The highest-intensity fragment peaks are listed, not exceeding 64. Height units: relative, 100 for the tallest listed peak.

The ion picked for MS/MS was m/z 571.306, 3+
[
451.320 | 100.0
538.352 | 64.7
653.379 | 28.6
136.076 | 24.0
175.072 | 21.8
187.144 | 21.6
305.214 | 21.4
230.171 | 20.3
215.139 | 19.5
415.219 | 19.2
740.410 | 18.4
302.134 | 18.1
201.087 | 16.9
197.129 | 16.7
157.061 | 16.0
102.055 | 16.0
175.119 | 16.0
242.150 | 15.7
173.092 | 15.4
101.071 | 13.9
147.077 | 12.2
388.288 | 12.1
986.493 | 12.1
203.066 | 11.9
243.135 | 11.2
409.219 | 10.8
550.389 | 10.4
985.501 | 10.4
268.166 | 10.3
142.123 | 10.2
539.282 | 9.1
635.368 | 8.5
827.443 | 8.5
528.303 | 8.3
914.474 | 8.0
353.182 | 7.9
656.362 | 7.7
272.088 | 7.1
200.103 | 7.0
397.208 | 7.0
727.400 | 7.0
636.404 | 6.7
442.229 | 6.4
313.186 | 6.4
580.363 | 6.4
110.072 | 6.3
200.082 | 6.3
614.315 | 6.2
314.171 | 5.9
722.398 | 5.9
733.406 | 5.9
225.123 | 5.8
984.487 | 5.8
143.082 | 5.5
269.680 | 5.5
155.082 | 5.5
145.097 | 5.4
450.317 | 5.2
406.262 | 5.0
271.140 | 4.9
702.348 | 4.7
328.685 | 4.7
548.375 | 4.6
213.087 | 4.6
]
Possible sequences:
1. ITAELQAASSSDSK[+304.2071] [very high, 99%]
Modified residues: a TMTpro tag on K14 | Formula: C65[13C]7H123N17[15N]2O28 | Calculated mass: 1710.8960 Da | Bonds covered: 11 of 13 | Order taken from the database: I1-T2, A3-E4
Explained peaks:
mz,ion
451.320,y1+
538.352,y2+
269.680,y2++
653.379,y3+
740.410,y4+
827.443,y5+
914.474,y6+
215.139,b2+
415.219,b4+
528.303,b5+
656.362,b6+
727.400,b7+
635.368,y3-H2O+
722.398,y4-H2O+
197.129,b2-H2O+
268.166,b3-H2O+
397.208,b4-H2O+
187.144,a2+
143.082,internal AA
145.097,internal TA-CO
147.077,internal SS-CO
155.082,internal TA-H2O
157.061,internal SS-H2O
173.092,internal TA
175.072,internal SS
200.103,internal QA
201.087,internal AE
203.066,internal SD
225.123,internal EL-H2O
242.150,internal LQ
243.135,internal EL
271.140,internal QAA
302.134,internal TAE
313.186,internal LQA
314.171,internal AEL
442.229,internal AELQ
101.071,immonium Q
102.055,immonium E
305.214,intact tag

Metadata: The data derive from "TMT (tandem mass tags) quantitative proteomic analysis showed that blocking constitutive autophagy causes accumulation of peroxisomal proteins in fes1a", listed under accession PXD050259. Material from Arabidopsis thaliana was analysed. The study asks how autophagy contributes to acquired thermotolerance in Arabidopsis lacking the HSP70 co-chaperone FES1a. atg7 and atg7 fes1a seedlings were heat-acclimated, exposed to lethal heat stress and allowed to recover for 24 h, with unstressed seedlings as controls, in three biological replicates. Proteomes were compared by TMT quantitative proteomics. Sample conditions: material: seedlings; medium: MS solid medium. Proteolysis: trypsin. Run on Q Exactive HF, fragmented with HCD.